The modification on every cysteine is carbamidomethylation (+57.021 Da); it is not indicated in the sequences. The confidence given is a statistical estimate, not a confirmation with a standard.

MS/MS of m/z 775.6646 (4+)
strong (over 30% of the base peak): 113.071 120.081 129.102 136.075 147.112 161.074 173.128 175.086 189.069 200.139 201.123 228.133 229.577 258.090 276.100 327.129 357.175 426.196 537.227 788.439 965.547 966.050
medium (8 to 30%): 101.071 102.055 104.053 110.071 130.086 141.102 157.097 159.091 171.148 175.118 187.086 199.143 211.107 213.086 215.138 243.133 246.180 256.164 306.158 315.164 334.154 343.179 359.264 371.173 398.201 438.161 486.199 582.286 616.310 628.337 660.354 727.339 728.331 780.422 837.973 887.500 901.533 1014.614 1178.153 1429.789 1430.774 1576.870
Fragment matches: [(120.081, "Imm-F"), (129.102, "y1-H2O"), (276.100, "b3"), (966.050, "y18 2+ isotope"), (189.069, "b2"), (258.090, "b3-H2O"), (327.129, "internal PDN"), (161.074, "a2"), (426.196, "internal PDNV"), (357.175, "internal NLE"), (147.112, "y1"), (965.547, "y18 2+"), (359.264, "y3"), (315.164, "internal SLN"), (837.973, "y15 2+"), (582.286, "internal PDNVGV"), (256.164, "internal VGV"), (660.354, "y6"), (102.055, "Imm-E"), (104.053, "Imm-M"), (371.173, "b4-H2O"), (887.500, "y16 2+"), (901.533, "y8"), (246.180, "y2"), (486.199, "b5-NH3"), (616.310, "b6"), (728.331, "b7-NH3"), (1178.153, "y22 2+"), (727.339, "b7-H2O"), (1014.614, "y9"), (130.086, "y1-NH3")]
Match: GMSLNLEPDNVGVVVFGNDKLIKEGDIVK (firm)
Modifications: none
Precursor mass error: -0.9 ppm
Intensity explained: 52%
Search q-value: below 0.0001
Source protein: ATP synthase F(1) complex subunit alpha, mitochondrial (ATP5F1A, P25705)
Protein positions: 104-132
Protein's organism: Homo sapiens
Neutral mass: 3098.629 Da
Order not fixed by the main ion series: G1-M2, L4-L6, P8-V11, G12-V13, V15-K20, I22-K23, E24-D26

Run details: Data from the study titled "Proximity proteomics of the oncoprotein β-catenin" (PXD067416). Taxonomy: Homo sapiens. Digestion of the proteins employed trypsin. Instrument: LTQ Orbitrap Velos; fragmentation: HCD.